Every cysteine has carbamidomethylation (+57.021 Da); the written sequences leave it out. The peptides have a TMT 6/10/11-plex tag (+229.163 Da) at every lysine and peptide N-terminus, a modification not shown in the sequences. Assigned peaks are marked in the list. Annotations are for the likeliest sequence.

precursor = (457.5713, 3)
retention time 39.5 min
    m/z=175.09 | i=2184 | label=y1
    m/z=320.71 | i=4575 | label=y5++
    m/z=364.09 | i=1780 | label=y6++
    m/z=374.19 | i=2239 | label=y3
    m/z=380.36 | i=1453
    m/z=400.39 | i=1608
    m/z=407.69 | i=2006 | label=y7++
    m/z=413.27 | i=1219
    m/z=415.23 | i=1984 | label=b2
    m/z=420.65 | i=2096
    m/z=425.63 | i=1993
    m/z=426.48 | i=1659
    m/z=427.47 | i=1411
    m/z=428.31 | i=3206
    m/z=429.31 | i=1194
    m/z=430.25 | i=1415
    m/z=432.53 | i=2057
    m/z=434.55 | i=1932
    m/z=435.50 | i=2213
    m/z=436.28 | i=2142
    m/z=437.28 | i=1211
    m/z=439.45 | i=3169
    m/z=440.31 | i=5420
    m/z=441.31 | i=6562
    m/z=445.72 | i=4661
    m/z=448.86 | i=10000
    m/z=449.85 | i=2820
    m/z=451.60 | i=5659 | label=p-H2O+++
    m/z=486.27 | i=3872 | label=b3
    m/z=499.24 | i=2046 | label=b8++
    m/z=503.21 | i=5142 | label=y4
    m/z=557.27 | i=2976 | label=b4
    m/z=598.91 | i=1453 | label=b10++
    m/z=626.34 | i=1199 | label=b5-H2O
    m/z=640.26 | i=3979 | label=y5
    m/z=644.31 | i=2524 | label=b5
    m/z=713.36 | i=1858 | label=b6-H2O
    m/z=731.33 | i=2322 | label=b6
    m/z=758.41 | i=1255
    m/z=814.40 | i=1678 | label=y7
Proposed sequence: GQAASSHEQAR [0.99]
Modified residues: only the fixed ones; Calculated monoisotopic mass: 1369.6901 Da; Error: +1.4 ppm; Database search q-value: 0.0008; Source protein: Filaggrin (FLG, P20930); Organism: Homo sapiens; Measured neutral mass: 1369.692 Da; Order not shown by the fragments: G1-Q2, Q9-A10

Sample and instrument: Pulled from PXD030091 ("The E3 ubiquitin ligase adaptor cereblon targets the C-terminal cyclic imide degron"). Organisms in this study: Homo sapiens and Bos taurus. Conditions of this sample: strain: HEK293T; material: cells. Proteolysis: trypsin. Spectra were recorded on Orbitrap Fusion Lumos using CID fragmentation. Fragments were measured at unit resolution, so match them within 0.5 m/z.